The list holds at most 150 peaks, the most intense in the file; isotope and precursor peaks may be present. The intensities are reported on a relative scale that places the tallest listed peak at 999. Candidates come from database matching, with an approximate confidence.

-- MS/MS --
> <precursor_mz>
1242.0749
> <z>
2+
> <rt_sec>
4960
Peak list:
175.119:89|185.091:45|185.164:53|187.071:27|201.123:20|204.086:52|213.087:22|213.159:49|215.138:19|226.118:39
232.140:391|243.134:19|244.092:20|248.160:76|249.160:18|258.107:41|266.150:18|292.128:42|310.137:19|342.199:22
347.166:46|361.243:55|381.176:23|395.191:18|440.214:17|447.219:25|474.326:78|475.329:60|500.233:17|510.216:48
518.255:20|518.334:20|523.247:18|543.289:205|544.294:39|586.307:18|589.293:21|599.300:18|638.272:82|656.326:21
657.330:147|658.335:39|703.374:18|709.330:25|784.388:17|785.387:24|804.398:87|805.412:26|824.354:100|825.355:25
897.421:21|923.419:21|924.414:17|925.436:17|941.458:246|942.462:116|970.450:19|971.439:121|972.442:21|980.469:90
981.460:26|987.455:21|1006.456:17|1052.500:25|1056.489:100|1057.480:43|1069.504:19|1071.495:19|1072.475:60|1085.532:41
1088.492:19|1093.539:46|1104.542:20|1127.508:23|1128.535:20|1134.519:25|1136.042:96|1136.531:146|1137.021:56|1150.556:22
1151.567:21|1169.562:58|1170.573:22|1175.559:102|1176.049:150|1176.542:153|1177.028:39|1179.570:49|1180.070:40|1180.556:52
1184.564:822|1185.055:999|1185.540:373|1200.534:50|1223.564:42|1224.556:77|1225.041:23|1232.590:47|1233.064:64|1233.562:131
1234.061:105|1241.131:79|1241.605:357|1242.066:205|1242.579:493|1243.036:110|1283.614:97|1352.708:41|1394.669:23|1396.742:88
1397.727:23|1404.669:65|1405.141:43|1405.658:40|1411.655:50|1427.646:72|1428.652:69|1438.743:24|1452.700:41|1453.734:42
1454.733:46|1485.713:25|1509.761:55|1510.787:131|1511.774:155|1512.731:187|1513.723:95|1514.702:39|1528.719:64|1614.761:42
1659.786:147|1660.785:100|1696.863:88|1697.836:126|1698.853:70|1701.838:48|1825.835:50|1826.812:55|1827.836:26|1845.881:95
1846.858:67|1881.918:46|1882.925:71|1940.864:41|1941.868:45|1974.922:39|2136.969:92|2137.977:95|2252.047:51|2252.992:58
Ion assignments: y1 at 175.119 | y2 at 232.140 | y3 at 347.166 | y5 at 543.289 | y6 at 657.330 | y7 at 804.398 | y8 at 941.458 | y9 at 1056.489 | y10 at 1169.562 | y11 at 1283.614 | y12 at 1411.655 | y13 at 1512.731 | y14 at 1659.786 | y15 at 1845.881 | y15++ at 923.419 | y16++ at 987.455 | y19++ at 1136.042 | y20++ at 1184.564 | b2 at 213.087 | b3 at 310.137 | b4 at 381.176 | b5 at 510.216 | b6 at 638.272 | b7 at 824.354 | b8 at 971.439 | b9 at 1072.475 | b10 at 1200.534 | b12 at 1427.646 | b15 at 1826.812 | b16 at 1940.864 | b18 at 2136.969 | y12-NH3 at 1394.669 | y19-NH3++ at 1127.508 | y20-H2O++ at 1175.559 | b3-H2O at 292.128 | a2 at 185.091 | prec-H2O++ at 1233.064 | prec-NH3++ at 1233.562 | prec++ at 1242.066 | internal EQ at 258.107 | internal PPA at 266.150 | internal PPAE at 395.191 | internal PPAEQ at 523.247 | internal PPAEQW at 709.330 | y5 13C at 544.294 | y6 13C at 658.335 | b7 13C at 825.355 | y8 13C at 942.462 | b8 13C at 972.442 | y10 13C at 1170.573 | y20++ 13C at 1185.055 | prec-NH3++ 13C at 1234.061 | b12 13C at 1428.652 | y13 13C at 1513.723 | y14 13C at 1660.785 | b16 13C at 1941.868 | b18 13C at 2137.977
Candidate sequences: {"DPPAEQWFTQNLDHFNPVDGR": 0.99}
PTMs: none; Theoretical neutral mass: 2482.1302 Da; Intensity explained: 54%; Backbone bonds with an ion: 19 of 20; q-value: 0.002; Source protein: Serine protease K12H4.7 (A0A7M7QNF4); Organism: Nasonia vitripennis; Neutral mass: 2482.135 Da; Order not fixed by the main ion series: P17-V18

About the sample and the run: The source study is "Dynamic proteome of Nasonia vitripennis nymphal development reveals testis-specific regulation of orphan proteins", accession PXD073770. This one is from Nasonia vitripennis. The digesting enzyme was trypsin. Instrument used: Q Exactive HF.